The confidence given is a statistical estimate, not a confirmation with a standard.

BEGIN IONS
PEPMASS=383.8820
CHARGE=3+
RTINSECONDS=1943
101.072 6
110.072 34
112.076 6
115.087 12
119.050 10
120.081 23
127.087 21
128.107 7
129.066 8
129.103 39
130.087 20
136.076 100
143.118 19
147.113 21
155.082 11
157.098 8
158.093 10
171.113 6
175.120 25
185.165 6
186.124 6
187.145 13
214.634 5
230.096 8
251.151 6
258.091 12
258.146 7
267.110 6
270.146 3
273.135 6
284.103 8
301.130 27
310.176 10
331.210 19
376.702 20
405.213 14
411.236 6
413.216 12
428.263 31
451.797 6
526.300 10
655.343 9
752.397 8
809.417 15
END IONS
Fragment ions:
- 129.103: y1-H2O
- 110.072: H immonium
- 147.113: y1
- 376.702: y6++
- 130.087: y1-NH3
- 809.417: y7
- 405.213: y7++
- 413.216: y3
- 526.300: y4
- 655.343: y5
- 752.397: y6
- 129.066: b2
- 258.146: y2-H2O
- 101.072: a2
Best candidate: AGIVGPELHEK
P(correct): 99%
Alternative assignments: none in contention
Theoretical neutral mass: 1148.6190 Da | Share of listed intensity explained: 34% | Backbone bonds with an ion: 7 of 10 | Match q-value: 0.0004 | Protein: Plectin (PLEC, A0A9L0RSR0) | Position in protein: 3645-3655 | Organism: Equus caballus | Neutral mass: 1148.624 Da | Order taken from the database: A1-G2, I3-V4, H9-E10

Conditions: Organism: Equus caballus. Conditions of this sample: material: synovial fluid; extract: ProteoMiner depleted. Enzyme: trypsin. Run on Q Exactive.